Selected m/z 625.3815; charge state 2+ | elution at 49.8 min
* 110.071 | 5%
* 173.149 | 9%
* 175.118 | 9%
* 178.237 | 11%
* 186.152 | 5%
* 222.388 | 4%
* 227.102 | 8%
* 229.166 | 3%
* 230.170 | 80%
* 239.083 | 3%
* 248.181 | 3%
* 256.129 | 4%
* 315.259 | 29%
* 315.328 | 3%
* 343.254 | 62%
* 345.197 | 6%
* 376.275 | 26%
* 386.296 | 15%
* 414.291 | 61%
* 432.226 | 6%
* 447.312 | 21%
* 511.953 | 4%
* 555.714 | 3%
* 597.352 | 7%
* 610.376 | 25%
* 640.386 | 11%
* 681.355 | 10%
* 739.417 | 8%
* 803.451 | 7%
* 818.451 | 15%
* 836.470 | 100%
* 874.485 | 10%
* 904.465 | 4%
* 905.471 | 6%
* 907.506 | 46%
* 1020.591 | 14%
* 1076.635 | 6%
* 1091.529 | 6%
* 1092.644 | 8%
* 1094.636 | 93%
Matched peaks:
| m/z | ion |
|---|---|
| 376.275 | y1 |
| 447.312 | y2 |
| 610.376 | y3 |
| 739.417 | y4 |
| 836.470 | y5 |
| 907.506 | y6 |
| 343.254 | b1 |
| 414.291 | b2 |
| 640.386 | b4 |
| 803.451 | b5 |
| 874.485 | b6 |
| 315.259 | a1 |
| 386.296 | a2 |
| 227.102 | int(PE) |
| 230.170 | tag ion |
Best match: [TMT6plex]-LAPEYAK[TMT6plex]
Chance of being right: 99%
Modifications: a TMT 6/10/11-plex tag on the N-terminus and a TMT 6/10/11-plex tag on K7
Elemental formula: C53[13C]8H98N10[15N]2O15
Calculated mass: 1248.7484 Da
Mass error: +0.1 ppm
Share of listed intensity explained: 67%
Bond coverage: 6 of 6
Protein's organism: Felis catus

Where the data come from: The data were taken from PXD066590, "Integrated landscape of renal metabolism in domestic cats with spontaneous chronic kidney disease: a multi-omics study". The sample originates from Felis catus. Sample details: material: kidney cortex. Digestion was done with trypsin. Data were collected on Orbitrap Fusion Lumos.